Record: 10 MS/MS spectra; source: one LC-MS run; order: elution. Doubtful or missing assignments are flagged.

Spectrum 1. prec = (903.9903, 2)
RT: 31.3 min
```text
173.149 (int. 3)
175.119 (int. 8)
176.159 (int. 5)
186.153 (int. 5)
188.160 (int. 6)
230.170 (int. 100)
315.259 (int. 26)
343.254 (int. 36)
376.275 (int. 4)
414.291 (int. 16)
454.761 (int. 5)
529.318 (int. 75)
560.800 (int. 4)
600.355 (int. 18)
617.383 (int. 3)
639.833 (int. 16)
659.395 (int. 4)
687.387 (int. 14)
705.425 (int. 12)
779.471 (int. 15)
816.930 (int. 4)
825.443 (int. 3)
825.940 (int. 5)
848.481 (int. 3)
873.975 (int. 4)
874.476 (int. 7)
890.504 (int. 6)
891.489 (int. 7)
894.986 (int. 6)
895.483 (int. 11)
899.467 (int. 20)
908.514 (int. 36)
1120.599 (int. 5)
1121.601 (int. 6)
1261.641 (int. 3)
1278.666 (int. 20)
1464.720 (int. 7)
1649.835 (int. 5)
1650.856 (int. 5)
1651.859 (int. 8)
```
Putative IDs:
1) [TMT6plex]-IADASPDEGW[Trp->Kynurenin]K[TMT6plex]R | 90%
Protein's organism: Mus musculus; Observed mass: 1805.966 Da
Peaks accounted for: intact tag at 230.170, b3+ at 529.318, y5+ at 908.514, b1+ at 343.254, a1+ at 315.259, y9+ at 1278.666, b7+ at 899.467, b4+ at 600.355, y9++ at 639.833, b2+ at 414.291, y4+ at 779.471, b5+ at 687.387, y3-NH3+ at 705.425, prec-NH3++ at 895.483, y1+ at 175.119, y11+ at 1464.720, y5-NH3+ at 891.489, y7+ isotope at 1121.601, y5-H2O+ at 890.504, prec-H2O++ at 894.986, y7+ at 1120.599, a5+ at 659.395, b11++ at 816.930, y7++ at 560.800, y9-NH3+ at 1261.641

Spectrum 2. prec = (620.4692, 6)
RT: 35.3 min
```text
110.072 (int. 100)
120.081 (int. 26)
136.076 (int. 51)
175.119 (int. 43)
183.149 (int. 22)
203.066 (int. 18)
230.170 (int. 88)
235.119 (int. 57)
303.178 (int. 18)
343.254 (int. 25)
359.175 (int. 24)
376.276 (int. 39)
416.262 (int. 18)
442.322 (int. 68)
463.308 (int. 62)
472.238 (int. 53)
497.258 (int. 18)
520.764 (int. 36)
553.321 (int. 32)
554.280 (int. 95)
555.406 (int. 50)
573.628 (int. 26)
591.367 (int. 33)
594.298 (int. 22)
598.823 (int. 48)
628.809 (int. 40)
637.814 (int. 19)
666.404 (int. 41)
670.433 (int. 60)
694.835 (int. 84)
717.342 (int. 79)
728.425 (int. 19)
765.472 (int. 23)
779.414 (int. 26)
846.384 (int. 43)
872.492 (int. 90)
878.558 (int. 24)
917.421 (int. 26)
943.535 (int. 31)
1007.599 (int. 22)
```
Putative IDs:
1) [TMT6plex]-PERDSEPFSNPLAPDGHDVDDPHSFHQSK[TMT6plex] picked at isotope +2 | 90%
Protein's organism: Mus musculus; Observed mass: 3716.772 Da (M+2 peak)
Peaks accounted for: immonium H at 110.072, intact tag at 230.170, b10++ at 694.835, y2+ at 463.308, b6++ at 472.238, y8++ at 598.823, b9-H2O++ at 628.809, y1+ at 376.276, b7++ at 520.764, y3+ at 591.367, immonium F at 120.081, b8++ at 594.298, y4+ at 728.425, b9++ at 637.814

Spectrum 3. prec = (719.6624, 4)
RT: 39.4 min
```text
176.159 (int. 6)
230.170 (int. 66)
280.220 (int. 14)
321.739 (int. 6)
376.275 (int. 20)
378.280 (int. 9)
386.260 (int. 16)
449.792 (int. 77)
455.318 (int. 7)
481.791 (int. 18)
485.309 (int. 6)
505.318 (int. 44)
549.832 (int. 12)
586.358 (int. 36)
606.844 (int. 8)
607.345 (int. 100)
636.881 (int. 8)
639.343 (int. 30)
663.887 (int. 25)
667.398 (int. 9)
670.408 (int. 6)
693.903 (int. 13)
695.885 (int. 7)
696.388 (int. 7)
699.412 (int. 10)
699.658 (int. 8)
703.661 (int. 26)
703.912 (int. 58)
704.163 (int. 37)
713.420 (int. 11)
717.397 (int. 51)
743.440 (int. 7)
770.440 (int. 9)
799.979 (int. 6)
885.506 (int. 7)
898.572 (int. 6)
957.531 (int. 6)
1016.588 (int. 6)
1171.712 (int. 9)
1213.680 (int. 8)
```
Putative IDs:
1) [TMT6plex]-K[TMT6plex]M[Oxidation]LDAEDIVNTPK[TMT6plex]PDEK[TMT6plex] | 99%
Protein's organism: Mus musculus; Observed mass: 2874.620 Da; Cleavage: one end was not made by the enzyme
Peaks accounted for: intact tag at 230.170, prec-CH4SO++++ isotope at 703.912, y4+ at 717.397, y2+ at 505.318, prec-CH4SO++++ 2nd isotope at 704.163, y6++ at 586.358, b7++ at 639.343, prec-CH4SO++++ at 703.661, y1+ at 376.275, b4++ at 481.791, y8++ at 693.903, PK[TMT6plex]PD internal at 667.398, y6+ at 1171.712, y7++ at 636.881, b7-CH4SO+ at 1213.680, y9++ at 743.440, b8++ isotope at 696.388, b8++ at 695.885, NTPK[TMT6plex] internal at 670.408, y13++ at 957.531, y10++ at 799.979, b5-NH3+ at 1016.588, b4-CH4SO+ at 898.572

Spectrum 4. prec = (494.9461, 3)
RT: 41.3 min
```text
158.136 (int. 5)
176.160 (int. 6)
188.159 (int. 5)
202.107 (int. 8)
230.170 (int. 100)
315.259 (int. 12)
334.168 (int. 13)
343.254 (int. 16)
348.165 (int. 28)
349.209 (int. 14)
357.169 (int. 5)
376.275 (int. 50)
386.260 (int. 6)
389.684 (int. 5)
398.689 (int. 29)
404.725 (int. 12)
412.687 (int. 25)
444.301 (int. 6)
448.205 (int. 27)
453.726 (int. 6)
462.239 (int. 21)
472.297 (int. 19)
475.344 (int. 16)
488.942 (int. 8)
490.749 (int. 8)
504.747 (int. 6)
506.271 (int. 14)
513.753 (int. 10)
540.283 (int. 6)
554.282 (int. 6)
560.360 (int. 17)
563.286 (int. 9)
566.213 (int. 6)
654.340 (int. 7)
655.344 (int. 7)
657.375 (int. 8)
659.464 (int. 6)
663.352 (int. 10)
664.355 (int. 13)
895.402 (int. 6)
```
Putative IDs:
1) [TMT6plex]-IEANEALVK[TMT6plex] with a calcium ion in place of two protons (+37.947 Da) (unlocalised) | 90%
Protein's organism: Mus musculus; Observed mass: 1481.816 Da
Peaks accounted for: intact tag at 230.170, y1+ at 376.275, y6-NH3++ at 462.239, b2+ at 472.297, b1+ at 343.254, y2+ at 475.344, y7++ at 506.271, a1+ at 315.259, y5-H2O++ at 404.725, b4+ at 657.375, prec-H2O+++ at 488.942, b6+ at 895.402, a2+ at 444.301, y4+ at 659.464

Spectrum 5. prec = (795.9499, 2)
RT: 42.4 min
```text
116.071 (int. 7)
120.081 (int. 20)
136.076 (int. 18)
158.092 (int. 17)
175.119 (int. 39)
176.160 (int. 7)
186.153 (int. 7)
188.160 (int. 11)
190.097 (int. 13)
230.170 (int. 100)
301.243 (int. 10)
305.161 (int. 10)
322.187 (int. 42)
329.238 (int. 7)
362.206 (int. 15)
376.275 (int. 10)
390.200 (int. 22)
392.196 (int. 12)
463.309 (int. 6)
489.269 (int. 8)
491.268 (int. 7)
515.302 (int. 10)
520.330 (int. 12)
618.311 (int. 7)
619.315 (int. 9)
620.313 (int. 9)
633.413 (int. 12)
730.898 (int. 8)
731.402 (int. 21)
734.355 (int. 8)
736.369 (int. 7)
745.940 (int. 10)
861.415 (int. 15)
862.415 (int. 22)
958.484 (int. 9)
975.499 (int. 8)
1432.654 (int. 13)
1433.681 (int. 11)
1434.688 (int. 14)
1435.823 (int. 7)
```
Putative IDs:
1) [TMT6plex]-GK[Succinyl]WQELGSK[TMT6plex] | 40%
Observed mass: 1589.885 Da
Peaks accounted for: intact tag at 230.170, y4+ at 633.413, y3+ at 520.330, y1+ at 376.275, b2+ at 515.302, b5+ at 958.484, y2+ at 463.309

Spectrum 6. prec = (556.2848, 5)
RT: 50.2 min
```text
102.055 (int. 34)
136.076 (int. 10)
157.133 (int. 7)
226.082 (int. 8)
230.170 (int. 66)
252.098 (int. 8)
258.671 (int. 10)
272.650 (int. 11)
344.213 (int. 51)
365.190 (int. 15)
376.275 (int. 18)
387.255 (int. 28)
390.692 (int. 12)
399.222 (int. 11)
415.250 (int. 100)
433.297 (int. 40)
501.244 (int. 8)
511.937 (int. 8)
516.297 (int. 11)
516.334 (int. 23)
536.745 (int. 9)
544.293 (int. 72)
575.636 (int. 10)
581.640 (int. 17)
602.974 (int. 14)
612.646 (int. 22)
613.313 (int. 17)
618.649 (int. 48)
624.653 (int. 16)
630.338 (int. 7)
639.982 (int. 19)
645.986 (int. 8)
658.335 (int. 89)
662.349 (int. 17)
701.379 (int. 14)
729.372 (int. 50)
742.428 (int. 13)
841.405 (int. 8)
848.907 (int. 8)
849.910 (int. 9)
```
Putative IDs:
1) [TMT6plex]-NAENAIEALK[TMT6plex]EYEPEM[Oxidation]GK[TMT6plex] with a calcium ion in place of two protons (+37.947 Da); the site is not settled | 35%
Observed mass: 2776.388 Da
Peaks accounted for: b2+ at 415.250, b4+ at 658.335, b3+ at 544.293, intact tag at 230.170, b1+ at 344.213, b5+ at 729.372, y2+ at 433.297, immonium E at 102.055, a2+ at 387.255, y3-CH4SO+ at 516.334, y1+ at 376.275, a5+ at 701.379, y5-CH4SO+ at 742.428, a3+ at 516.297, immonium Y at 136.076, y12+++ at 645.986, a4+ at 630.338

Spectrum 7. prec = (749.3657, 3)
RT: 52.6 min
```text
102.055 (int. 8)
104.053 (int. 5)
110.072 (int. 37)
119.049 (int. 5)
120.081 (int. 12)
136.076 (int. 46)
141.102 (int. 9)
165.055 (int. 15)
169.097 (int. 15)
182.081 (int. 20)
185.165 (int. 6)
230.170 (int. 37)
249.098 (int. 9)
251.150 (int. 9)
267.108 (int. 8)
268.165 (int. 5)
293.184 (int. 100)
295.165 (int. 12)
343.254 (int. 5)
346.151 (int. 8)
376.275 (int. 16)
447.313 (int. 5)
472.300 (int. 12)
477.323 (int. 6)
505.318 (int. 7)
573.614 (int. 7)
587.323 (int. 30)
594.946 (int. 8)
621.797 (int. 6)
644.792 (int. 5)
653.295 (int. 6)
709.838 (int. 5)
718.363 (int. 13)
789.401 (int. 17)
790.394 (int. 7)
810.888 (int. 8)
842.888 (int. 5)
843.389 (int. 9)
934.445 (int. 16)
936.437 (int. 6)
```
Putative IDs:
1) [TMT6plex]-IEDMAM[Oxidation]MTHLHEPAVLY | 90%
2) [TMT6plex]-IEDMAMM[Oxidation]THLHEPAVLY | 10%
These differ only in where the modification sits.
Observed mass: 2245.075 Da; Cleavage: one end was not made by the enzyme
Peaks accounted for (top candidate): immonium Y at 136.076, intact tag at 230.170, immonium H at 110.072, b3+ at 587.323, y1+ at 182.081, b5+ at 789.401, b4+ at 718.363, y2+ at 295.165, b2+ at 472.300, b12++ isotope at 843.389, immonium E at 102.055, b6+ at 936.437, b9++ at 653.295, immonium M at 104.053, PAV internal at 268.165, b1+ at 343.254, b12++ at 842.888, b10++ at 709.838

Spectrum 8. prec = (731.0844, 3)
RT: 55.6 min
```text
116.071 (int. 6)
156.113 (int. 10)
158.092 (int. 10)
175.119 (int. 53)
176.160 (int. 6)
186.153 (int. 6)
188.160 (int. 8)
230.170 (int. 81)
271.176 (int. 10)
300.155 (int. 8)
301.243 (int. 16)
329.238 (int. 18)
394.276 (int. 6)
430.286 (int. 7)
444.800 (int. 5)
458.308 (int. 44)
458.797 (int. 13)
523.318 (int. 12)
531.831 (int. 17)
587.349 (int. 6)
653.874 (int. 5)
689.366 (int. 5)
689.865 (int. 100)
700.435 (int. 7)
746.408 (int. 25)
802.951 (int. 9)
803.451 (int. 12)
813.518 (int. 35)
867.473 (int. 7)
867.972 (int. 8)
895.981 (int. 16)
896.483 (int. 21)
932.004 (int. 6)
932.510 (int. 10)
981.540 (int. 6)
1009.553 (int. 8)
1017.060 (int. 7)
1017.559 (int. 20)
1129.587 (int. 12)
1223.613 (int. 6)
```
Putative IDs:
1) [TMT6plex]-VTK[TMT6plex]EEW[Dioxidation]DIIEGLIR | 90%
Protein's organism: Mus musculus; Observed mass: 2190.231 Da
Peaks accounted for: b7++ at 689.865, intact tag at 230.170, y1+ at 175.119, y4+ at 458.308, y7+ at 813.518, b8++ at 746.408, b11++ isotope at 896.483, b1+ at 329.238, b11++ at 895.981, a1+ at 301.243, b4++ at 458.797, y9-NH3+ at 1129.587, b9++ isotope at 803.451, b5++ at 523.318, y2-NH3+ at 271.176, y13++ isotope at 932.510, y1-NH3+ at 158.092, b9++ at 802.951, IEG internal at 300.155, b10++ isotope at 867.972, y6+ at 700.435, b2+ at 430.286, b10++ at 867.473, y5+ at 587.349, y13++ at 932.004, b3++ at 394.276

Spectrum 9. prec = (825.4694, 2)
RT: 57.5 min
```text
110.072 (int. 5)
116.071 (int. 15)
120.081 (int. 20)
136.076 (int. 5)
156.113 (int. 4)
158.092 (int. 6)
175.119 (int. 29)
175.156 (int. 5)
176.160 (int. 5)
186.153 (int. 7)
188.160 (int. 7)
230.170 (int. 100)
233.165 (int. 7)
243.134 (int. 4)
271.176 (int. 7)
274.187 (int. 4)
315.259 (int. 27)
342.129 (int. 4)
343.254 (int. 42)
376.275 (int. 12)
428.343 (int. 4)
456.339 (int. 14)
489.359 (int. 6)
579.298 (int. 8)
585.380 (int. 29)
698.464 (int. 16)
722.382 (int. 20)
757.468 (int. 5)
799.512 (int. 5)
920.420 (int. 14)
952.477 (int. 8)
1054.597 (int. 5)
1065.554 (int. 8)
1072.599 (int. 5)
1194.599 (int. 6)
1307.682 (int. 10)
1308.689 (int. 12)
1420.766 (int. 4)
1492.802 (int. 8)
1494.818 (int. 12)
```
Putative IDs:
1) [TMT6plex]-LLEITEGSE[Methyl]FLR | 85%
Protein's organism: Mus musculus; Observed mass: 1648.924 Da
Peaks accounted for: intact tag at 230.170, b1+ at 343.254, y1+ at 175.119, b3+ at 585.380, a1+ at 315.259, y6+ at 722.382, immonium F at 120.081, b4+ at 698.464, b2+ at 456.339, y11+ isotope at 1308.689, y11+ at 1307.682, y9+ at 1065.554, y8+ at 952.477, y2-NH3+ at 271.176, y10+ at 1194.599, y1-NH3+ at 158.092, b8-H2O+ at 1054.597, b8+ at 1072.599, b5+ at 799.512, LE internal at 243.134, a2+ at 428.343

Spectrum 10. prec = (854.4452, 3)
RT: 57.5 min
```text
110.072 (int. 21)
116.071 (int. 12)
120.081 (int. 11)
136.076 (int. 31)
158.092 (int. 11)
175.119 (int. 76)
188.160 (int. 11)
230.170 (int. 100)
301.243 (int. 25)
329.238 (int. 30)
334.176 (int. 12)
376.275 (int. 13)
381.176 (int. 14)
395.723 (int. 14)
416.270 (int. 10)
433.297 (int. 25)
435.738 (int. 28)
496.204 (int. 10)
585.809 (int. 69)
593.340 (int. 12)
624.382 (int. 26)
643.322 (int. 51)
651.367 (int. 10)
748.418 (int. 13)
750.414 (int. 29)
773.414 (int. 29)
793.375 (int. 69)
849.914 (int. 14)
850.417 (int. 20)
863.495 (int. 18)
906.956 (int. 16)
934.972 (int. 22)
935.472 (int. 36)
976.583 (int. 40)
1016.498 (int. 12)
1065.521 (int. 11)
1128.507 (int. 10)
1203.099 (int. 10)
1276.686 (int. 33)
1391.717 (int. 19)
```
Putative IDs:
1) [TMT6plex]-VSW[Dioxidation]RPPADDGGADILGYILER | 90%
Protein's organism: Mus musculus; Observed mass: 2560.314 Da
Peaks accounted for: intact tag at 230.170, y1+ at 175.119, b13++ at 793.375, b8++ at 585.809, b9++ at 643.322, y8+ at 976.583, b16++ isotope at 935.472, y12+ at 1276.686, immonium Y at 136.076, b1+ at 329.238, b4-NH3+ at 773.414, y6+ at 750.414, b5-NH3++ at 435.738, a1+ at 301.243, b16++ at 934.972, b14++ isotope at 850.417, y13+ at 1391.717, y7+ at 863.495, PPAD internal at 381.176, b4++ at 395.723, b14++ at 849.914, b17++ at 1016.498, LGY internal at 334.176, y1-NH3+ at 158.092, PPADD internal at 496.204, b2+ at 416.270

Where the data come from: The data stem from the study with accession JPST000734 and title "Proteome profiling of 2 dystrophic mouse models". The sample derives from Mus musculus. The sample: strain: C57BL/6 background; material: tibialis anterior muscle; health: mixed: healthy and Duchenne muscular dystrophy models; multiplexed genotypes: wild type, mdx, mdx52 (3 mice each); fraction: IEF fraction 50. The proteins were cleaved with trypsin. Note that the data were acquired on Q Exactive with HCD fragmentation.